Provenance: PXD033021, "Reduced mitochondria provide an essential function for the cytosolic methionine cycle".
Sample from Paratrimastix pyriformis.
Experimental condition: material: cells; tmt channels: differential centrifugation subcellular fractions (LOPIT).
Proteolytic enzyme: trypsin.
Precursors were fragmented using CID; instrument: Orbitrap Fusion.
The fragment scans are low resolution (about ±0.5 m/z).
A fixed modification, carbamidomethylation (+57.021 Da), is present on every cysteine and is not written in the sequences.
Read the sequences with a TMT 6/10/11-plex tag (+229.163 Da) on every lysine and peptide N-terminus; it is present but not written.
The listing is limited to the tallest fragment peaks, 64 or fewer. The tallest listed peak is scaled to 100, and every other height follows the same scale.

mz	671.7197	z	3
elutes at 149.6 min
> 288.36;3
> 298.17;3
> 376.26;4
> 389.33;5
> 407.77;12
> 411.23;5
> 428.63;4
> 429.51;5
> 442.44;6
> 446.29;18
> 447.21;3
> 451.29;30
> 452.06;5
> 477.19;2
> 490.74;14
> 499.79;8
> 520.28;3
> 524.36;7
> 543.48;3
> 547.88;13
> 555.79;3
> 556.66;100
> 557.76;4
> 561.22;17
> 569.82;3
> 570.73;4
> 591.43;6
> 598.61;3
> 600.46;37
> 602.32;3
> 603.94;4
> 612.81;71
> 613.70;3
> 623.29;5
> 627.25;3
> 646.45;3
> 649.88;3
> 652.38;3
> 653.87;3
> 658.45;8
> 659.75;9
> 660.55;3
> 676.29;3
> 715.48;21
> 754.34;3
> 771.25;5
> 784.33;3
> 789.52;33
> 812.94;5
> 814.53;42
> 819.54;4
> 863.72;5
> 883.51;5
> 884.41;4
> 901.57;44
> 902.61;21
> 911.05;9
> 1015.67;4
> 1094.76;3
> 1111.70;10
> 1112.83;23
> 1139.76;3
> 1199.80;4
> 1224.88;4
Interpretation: LDGSLVSPIILDDGTLR (confidence 0.99)
PTMs: only the fixed ones
Formula: C86[13C]4H154N21[15N]O29
Calculated monoisotopic mass: 2012.1357 Da
Error: +0.8 ppm
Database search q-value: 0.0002
From protein: RNA ligase (PAPYR_6741, A0ABQ8UEM1)
Protein positions: 122-138
Protein's organism: Paratrimastix pyriformis
Neutral mass: 2012.137 Da
Annotation:
- y2 +LR, 288.36
- y3 +T, 389.33
- y4 +G, 446.29
- y5 +D, 561.22
- y6 +D, 676.29
- y7 +L, 789.52
- y9 +II, 1015.67
- y10 +P, 1112.83
- y11 +S, 1199.80
- y11²⁺, 600.46
- y12²⁺ +V, 649.88
- b4, 602.32
- b5 +L, 715.48
- b6 +V, 814.53
- b6²⁺, 407.77
- b7 +S, 901.57
- b9 +PI, 1111.70
- b10 +I, 1224.88
- b10²⁺, 612.81
- y6-H2O, 658.45
- b7-H2O, 883.51
- b8-H2O²⁺, 490.74
- b10-H2O²⁺, 603.94
- b16-H2O²⁺, 911.05
- b7²⁺ or y8²⁺, 451.29
- b9²⁺ or y10²⁺, 556.66
- y4 13C, 447.21
- b7-H2O 13C, 884.41